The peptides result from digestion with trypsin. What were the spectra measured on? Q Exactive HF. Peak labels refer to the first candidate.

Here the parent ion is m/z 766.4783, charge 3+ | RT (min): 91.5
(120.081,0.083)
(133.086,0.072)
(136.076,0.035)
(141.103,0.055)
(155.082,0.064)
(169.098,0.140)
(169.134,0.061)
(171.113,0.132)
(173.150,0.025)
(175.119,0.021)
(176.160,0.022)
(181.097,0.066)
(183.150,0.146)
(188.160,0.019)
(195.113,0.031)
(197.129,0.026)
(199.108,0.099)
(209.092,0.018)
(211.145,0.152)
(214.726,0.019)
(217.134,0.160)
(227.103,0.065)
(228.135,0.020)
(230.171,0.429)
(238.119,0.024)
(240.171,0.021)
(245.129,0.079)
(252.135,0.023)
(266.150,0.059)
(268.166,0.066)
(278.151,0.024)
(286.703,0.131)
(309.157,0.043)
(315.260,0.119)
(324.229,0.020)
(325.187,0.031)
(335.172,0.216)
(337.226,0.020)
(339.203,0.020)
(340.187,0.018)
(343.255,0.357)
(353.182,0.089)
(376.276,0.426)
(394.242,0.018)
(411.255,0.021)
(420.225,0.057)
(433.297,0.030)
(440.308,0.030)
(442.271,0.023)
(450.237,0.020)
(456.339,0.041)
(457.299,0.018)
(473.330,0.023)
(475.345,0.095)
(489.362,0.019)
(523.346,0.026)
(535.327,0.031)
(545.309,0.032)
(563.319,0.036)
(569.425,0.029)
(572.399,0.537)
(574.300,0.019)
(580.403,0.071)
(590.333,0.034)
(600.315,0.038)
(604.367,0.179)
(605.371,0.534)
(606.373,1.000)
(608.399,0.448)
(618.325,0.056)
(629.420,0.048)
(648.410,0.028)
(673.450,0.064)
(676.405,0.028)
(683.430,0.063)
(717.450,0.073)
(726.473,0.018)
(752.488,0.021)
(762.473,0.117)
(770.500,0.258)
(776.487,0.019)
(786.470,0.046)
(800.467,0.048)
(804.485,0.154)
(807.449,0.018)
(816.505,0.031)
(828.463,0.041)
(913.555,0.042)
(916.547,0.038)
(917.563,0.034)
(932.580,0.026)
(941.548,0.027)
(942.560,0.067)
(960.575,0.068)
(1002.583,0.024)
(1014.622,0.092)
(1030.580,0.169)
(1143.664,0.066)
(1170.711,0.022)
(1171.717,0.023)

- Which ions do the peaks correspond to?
  y1 (376.276) | y2 (475.345) | y3 (572.399) | y3^2 (286.703) | y4 (673.450) | y4^2 (337.226) | y5 (770.500) | y6 (917.563) | y7 (1014.622) | b1 (343.255) | b2 (440.308) | b4 (608.399) | b6 (762.473) | b8 (960.575) | b10 (1170.711) | y5-H2O (752.488) | b8-H2O (942.560) | a1 (315.260) | a4 (580.403) | a8 (932.580) | int PGP (252.135) | int PPA (266.150) | int PLL (324.229) | int PGPT (353.182) | int PPAPG (420.225) | int PGPTP (450.237) | int PGPTPL (563.319) | imm(F) (120.081) | intact tag (230.171) | b10 isotope (1171.717)

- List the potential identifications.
  [TMT6plex]-IPPAPGPTPLLPFPTPVK[TMT6plex] (confidence 0.99)

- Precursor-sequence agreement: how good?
  The calculated m/z comes out at 766.4728, for an error of +7.2 ppm.